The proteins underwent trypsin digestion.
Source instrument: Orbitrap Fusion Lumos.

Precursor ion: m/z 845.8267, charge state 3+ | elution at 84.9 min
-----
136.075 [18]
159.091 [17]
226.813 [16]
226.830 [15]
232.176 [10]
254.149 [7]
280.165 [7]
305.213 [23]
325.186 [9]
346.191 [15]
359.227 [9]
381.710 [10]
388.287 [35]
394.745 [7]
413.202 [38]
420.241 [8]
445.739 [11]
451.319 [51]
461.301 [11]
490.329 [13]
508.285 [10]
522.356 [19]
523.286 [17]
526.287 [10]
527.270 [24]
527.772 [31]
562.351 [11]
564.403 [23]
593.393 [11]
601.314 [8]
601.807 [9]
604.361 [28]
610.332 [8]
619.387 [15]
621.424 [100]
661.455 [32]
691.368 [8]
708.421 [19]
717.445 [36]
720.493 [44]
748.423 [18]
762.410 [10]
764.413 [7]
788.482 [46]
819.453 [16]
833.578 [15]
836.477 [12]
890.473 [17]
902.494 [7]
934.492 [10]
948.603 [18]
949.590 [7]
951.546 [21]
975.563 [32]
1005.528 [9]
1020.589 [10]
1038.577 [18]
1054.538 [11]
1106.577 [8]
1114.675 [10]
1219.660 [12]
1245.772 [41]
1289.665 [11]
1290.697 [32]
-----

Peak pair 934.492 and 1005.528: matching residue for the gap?
The residue matching the gap of 71.036 is alanine (A), residue mass 71.037.

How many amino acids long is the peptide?
Peptide length = 18 residues.

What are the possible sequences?
WK(tmtpro)EGEATLAPSLDLVGK(tmtpro)I
Estimated confidence: 99%
Not ruled out: n/a

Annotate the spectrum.
ion	m/z
y3	621.424
y4	720.493
y9	1245.772
internal PSLD	413.202
b9	1290.697
y2	564.403
intact tag	305.213
b3	748.423
y6	948.603
W immonium	159.091
y5	833.578
b2	619.387
b8	1219.660
internal PSLDL	526.287
b5	934.492
b6	1005.528
b8++	610.332
b7	1106.577